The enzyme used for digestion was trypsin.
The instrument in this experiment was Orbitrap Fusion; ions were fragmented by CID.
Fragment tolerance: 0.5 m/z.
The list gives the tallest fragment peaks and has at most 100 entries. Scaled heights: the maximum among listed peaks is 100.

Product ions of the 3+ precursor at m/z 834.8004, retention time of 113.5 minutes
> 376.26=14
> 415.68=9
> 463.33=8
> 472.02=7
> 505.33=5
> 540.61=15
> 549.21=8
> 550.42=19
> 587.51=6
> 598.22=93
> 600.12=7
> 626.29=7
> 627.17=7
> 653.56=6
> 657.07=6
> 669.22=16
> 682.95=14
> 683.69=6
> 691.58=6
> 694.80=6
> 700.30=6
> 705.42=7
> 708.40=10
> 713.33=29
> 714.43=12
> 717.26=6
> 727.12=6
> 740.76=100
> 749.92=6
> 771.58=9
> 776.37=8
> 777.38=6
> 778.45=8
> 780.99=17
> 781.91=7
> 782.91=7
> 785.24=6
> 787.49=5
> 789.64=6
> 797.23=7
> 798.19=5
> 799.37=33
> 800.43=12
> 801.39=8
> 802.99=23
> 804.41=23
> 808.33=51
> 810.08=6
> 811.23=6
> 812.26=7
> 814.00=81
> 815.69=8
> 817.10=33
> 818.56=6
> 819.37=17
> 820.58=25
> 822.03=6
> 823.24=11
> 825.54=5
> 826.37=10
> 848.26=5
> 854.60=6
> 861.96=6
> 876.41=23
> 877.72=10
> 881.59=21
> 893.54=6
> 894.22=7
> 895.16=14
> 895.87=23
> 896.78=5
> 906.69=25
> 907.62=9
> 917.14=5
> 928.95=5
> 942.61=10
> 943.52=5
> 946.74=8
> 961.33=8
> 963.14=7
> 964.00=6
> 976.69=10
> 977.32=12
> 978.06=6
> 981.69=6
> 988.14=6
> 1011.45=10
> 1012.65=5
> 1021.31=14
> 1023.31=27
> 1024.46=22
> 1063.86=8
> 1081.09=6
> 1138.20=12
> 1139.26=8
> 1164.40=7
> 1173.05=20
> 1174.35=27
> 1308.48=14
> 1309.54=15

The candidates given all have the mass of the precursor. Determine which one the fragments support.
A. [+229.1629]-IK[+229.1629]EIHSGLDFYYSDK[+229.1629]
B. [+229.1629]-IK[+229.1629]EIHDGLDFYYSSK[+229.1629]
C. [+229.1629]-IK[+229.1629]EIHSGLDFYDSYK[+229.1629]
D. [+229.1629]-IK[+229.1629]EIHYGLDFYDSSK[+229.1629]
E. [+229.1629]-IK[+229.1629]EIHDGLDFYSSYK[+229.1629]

B fits best. Totals of matched b and y ions: 12 for A, 22 for B, 12 for C, 11 for D and 19 for E.

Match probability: 0.99
Annotated peaks:
376.26 → y(1)
463.33 → y(2)
550.42 → y(3)
713.33 → y(4)
876.41 → y(5)
1023.31 → y(6)
1308.48 → y(9)
780.99 → y(11)^2
942.61 → b(4)
540.61 → b(5)^2
598.22 → b(6)^2
682.95 → b(8)^2
740.76 → b(9)^2
814.00 → b(10)^2
895.87 → b(11)^2
977.32 → b(12)^2
1011.45 → b(13)-18^2
714.43 → y(4)+i
943.52 → b(4)+i
1024.46 → y(6)+i